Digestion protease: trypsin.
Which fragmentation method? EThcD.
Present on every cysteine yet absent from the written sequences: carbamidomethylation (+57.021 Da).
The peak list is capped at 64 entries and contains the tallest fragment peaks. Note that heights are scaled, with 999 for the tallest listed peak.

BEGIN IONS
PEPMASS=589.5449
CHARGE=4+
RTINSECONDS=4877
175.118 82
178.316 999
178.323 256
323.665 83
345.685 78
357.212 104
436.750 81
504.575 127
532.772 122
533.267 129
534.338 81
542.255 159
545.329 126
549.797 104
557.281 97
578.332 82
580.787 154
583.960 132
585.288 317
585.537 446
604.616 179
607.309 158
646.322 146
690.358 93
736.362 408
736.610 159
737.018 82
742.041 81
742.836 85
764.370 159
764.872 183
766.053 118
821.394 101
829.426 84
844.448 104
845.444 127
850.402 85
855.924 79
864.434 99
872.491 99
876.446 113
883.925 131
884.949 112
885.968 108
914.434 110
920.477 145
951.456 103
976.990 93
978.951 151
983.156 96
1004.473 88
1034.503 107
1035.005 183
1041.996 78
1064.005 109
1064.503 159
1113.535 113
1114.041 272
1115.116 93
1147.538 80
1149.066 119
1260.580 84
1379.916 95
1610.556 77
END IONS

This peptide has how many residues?
Its length is 20 residues.

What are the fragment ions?
y5	545.329
y7 +NW	845.444
z7	829.426
z13++	742.836
z15++ +LL	855.924
z17++ +NK	976.990
z18++ +D	1034.503
z19+++ +R	742.041
b14+++	542.255
b19+++	737.018
c5	646.322
c5++	323.665
c7 +LL	872.491
c7++	436.750
c9++ +EP	549.797
c10++ +D	607.309
c13++ +EGQ	764.370
c14++ +N	821.394
c15++ +W	914.434
c16++ +E	978.951
c18++ +LG	1064.005
c19++ +V	1113.535
b9-NH3++	532.772
p-NH3++++	585.288
p-NH3++++ iso1	585.537
c13++ iso1	764.872
z18++ iso1	1035.005
c18++ iso1	1064.503
c19++ iso1	1114.041

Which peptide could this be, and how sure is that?
DRDNKLLEPDEGQNWELGVK [0.99]

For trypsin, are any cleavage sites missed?
missed=2; after R2 and K5.